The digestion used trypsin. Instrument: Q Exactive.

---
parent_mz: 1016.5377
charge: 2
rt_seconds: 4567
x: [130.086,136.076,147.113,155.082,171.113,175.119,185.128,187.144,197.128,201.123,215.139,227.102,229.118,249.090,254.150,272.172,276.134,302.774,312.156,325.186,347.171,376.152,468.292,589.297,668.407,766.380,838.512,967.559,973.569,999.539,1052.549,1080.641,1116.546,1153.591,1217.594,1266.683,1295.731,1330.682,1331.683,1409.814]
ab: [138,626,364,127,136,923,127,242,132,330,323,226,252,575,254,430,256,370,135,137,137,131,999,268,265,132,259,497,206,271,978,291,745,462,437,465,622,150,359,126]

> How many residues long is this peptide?
The peptide has 18 residues.

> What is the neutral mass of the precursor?
2031.061 Da, from (m/z − 1.00728) × 2.

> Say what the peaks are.
y4	468.292
y1	175.119
y12	1295.731
b2	249.090
y9	967.559
y2	272.172
y10	1080.641
y6	668.407
y8	838.512
internal M(+15.99)VE	376.152

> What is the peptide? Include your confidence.
TM(+15.99)VEM(+15.99)LSQIEGLTVPVPR (90%)

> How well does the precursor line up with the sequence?
The m/z should be 1016.5263 in theory, so the error is +11.2 ppm.

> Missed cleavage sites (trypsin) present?
No missed cleavages.

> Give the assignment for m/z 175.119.
At m/z 175.119: y1, corresponding to the last residue (R), charge 1+.